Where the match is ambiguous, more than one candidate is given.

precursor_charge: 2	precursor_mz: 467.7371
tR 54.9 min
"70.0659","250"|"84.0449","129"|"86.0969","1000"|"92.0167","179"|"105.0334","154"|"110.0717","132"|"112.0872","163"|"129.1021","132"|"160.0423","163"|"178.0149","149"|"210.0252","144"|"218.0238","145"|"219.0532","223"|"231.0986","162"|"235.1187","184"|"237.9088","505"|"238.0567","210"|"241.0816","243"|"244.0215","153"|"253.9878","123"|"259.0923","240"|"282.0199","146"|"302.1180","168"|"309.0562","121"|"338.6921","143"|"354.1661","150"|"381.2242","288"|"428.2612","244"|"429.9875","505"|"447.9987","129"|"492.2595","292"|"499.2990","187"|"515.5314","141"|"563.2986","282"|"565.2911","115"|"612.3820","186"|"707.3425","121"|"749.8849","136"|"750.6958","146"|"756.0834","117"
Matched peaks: [(492.2595, "y4"), (563.2986, "y5"), (338.6921, "y6 2+"), (259.0923, "b2"), (428.2612, "y4-CH4SO"), (499.2990, "y5-CH4SO"), (612.3820, "y6-CH4SO"), (241.0816, "b2-H2O"), (354.1661, "b3-H2O"), (231.0986, "a2"), (84.0449, "Imm-E-H2O"), (86.0969, "Imm-L/I"), (112.0872, "Imm-R-NH3")]
Call: EELAGLM[Oxidation]R, 90%
Chemical formula: C38H67N11O14S
Calculated monoisotopic mass: 933.4590 Da
Error: +0.7 ppm
Matched intensity: 41%
Backbone bonds with an ion: 3 of 7
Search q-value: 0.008
Protein match: 60S ribosomal protein L36 (CHLRE_12g484050v5, A8JHU2)
Position in protein: 87-94
Observed mass: 933.460 Da

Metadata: Taxonomy: Chlamydomonas reinhardtii. The study characterises the mitochondrial ribosome of the green alga Chlamydomonas reinhardtii by biochemistry, cryo-EM, cryo-ET and amiRNA knockdowns. Mitoribosomes were isolated from purified mitochondria by sucrose density gradients, and gradient fractions were analysed by nanoLC-MS/MS to identify their protein composition. Only one run is deposited here. The digesting enzyme was trypsin. Which instrument? Q Exactive.